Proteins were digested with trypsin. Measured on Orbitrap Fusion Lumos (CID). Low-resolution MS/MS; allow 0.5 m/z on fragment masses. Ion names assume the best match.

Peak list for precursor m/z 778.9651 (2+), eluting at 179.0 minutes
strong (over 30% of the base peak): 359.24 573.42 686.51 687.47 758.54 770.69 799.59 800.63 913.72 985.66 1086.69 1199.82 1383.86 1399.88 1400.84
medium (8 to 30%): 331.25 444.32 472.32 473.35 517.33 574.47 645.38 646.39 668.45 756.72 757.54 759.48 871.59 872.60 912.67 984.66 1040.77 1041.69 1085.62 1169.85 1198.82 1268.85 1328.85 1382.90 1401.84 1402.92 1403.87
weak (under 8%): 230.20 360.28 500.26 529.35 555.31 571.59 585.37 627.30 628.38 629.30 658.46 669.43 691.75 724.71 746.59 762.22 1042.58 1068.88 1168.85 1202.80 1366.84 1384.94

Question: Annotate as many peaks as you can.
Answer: 517.33 [y4]; 645.38 [y5 +Q]; 758.54 [y6 +L]; 871.59 [y7 +L]; 984.66 [y8 +L]; 1085.62 [y9 +T]; 1198.82 [y10 +L]; 359.24 [b1 +(+229.16)-E]; 472.32 [b2 +L]; 573.42 [b3 +T]; 686.51 [b4 +L]; 799.59 [b5 +L]; 912.67 [b6 +L]; 1040.77 [b7 +Q]; 1168.85 [b8 +Q]; 1382.90 [b10 +VD]; 500.26 [y4-17]; 627.30 [y5-18]; 628.38 [y5-17]; 555.31 [b3-18]; 668.45 [b4-18]; 331.25 [a1]; 444.32 [a2]; 658.46 [a4]; 360.28 [b1 isotope]; 574.47 [b3 isotope]; 646.39 [y5 isotope]; 759.48 [y6 isotope]

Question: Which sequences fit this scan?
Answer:
1) (+229.16)-ELTLLLQQVDR | high

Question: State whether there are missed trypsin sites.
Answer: Zero missed sites.

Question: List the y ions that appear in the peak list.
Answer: y4, y5, y6, y7, y8, y9 and y10.

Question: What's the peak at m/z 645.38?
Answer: The peak at m/z 645.38 is assigned to y5, which represents the last 5 residues (QQVDR), charge 1+.